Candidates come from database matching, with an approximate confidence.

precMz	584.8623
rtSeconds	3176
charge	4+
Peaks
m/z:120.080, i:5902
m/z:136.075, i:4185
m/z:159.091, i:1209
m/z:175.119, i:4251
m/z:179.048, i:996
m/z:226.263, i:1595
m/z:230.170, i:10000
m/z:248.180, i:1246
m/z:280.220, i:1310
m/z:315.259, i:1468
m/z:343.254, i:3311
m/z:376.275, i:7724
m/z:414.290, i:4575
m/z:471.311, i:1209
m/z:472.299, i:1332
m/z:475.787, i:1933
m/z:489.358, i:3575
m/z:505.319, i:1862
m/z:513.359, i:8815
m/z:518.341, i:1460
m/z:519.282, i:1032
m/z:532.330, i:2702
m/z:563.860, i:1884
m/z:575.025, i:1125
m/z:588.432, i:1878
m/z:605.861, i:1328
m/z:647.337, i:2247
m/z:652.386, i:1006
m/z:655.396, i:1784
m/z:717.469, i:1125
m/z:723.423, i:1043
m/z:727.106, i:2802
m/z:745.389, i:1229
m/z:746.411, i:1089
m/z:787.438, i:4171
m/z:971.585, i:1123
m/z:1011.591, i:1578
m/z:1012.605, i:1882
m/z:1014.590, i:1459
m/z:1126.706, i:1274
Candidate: [TMT6plex]-K[TMT6plex]FESLFPGK[TMT6plex]LEVVR - high, 90%
Modified residues: a TMT 6/10/11-plex tag on the N-terminus, a TMT 6/10/11-plex tag on K1 and a TMT 6/10/11-plex tag on K9
Molecular formula: C102[13C]12H185N22[15N]3O26
Theoretical neutral mass: 2335.4236 Da
Share of listed intensity explained: 32%
Backbone bonds with an ion: 5 of 13
Protein: Protein flightless-1 homolog (FLII, Q13045)
Position in protein: 1007-1020
Species: Homo sapiens
Observed mass: 2335.420 Da
Fragment ions: [(175.119, "y1"), (1126.706, "y8"), (563.860, "y8++"), (475.787, "b4++"), (532.330, "b5++"), (605.861, "b6++"), (655.396, "b11+++"), (717.469, "b2-NH3"), (120.080, "imm. F"), (230.170, "intact tag")]

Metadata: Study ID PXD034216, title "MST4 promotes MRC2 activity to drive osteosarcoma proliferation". The sample was obtained from Homo sapiens. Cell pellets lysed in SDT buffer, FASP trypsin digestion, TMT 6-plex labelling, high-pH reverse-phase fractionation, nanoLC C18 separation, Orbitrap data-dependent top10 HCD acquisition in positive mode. Experimental condition: strain: SaOS-2; material: osteosarcoma cells; tmt mix: MST4 overexpression and empty vector control, three replicates each. Enzyme: trypsin. Tandem mass spectra were obtained on Orbitrap Fusion by means of HCD fragmentation.